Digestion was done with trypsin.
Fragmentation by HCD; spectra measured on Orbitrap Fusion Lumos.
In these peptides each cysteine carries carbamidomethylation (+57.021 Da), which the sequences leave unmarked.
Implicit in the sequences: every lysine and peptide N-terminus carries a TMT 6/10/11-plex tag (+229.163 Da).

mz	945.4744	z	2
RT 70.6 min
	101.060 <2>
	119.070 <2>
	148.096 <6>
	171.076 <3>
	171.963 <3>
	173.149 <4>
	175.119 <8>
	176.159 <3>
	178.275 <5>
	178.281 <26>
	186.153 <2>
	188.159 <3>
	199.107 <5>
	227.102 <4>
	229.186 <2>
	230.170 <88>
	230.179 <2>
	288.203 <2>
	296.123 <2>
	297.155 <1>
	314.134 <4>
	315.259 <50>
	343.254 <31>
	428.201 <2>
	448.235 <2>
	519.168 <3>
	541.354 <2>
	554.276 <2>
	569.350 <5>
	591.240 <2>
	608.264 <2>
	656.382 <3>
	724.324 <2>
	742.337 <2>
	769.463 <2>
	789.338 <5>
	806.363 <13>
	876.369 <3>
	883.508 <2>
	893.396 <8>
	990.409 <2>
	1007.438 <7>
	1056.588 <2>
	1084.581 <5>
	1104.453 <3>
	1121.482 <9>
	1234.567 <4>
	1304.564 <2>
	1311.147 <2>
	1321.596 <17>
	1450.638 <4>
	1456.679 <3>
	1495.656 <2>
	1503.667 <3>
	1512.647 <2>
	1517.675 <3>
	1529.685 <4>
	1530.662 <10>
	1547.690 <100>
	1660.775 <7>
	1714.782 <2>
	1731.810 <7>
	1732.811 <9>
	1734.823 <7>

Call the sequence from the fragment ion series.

The precursor's neutral mass is 1888.934 Da, given m/z 945.4744 and charge 2+.

y ladder, starting at 19.018 for water plus a proton, read from the C-terminus:
y1 175.119: +156.101 = R
y2 288.203: +113.084 = L/I
y3 448.235: +160.032 = C(+57.02)
y4 608.264: +160.029 = C(+57.02)
y6 806.363: +198.099 = a gap consistent with P + T
y7 893.396: +87.033 = S
y8 1007.438: +114.042 = N
y9 1121.482: +114.044 = N
y10 1234.567: +113.085 = L/I
y11 1321.596: +87.029 = S
y12 1450.638: +129.042 = E
y13 1547.690: +97.052 = P
MH+ exceeds the last y ion by 342.25, corresponding to L/I with the terminal +229.16

b fragments, read from the N-terminus, starting with one proton (1.007):
b1 343.254: +342.247 = L/I with the terminal +229.16
b3 569.350: +226.096 = a gap consistent with E + P
b4 656.382: +87.032 = S
b5 769.463: +113.081 = L/I
b6 883.508: +114.045 = N
b8 1084.581: +201.073 = a gap consistent with N + S

That gives LPESLNNS[gap 198.099]CCLR; these steps do not settle the rest. I and L are not distinguished.

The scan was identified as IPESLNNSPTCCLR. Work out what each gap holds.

Gap 198.099 -> PT (198.100)
Whole peptide: calculated 1888.934 Da, measured 1888.934.

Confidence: secure
Peak labels: y1 (175.12), internal-PT (199.11), internal-PE (227.10), whole tag (230.17), y2 (288.20), internal-PES-18 (296.12), internal-PES (314.13), a1 (315.26), b1 (343.25), y3 (448.24), internal-PTCC (519.17), a3 (541.35), b3 (569.35), y4-17 (591.24), y4 (608.26), b4 (656.38), b5 (769.46), y6-17 (789.34), y6 (806.36), y7-17 (876.37), b6 (883.51), y7 (893.40), y8-17 (990.41), y8 (1007.44), a8 (1056.59), b8 (1084.58), y9-17 (1104.45), y9 (1121.48), y10 (1234.57), y11-17 (1304.56), y11 (1321.60), y12 (1450.64), y13-18 (1529.69), y13-17 (1530.66), y13 (1547.69)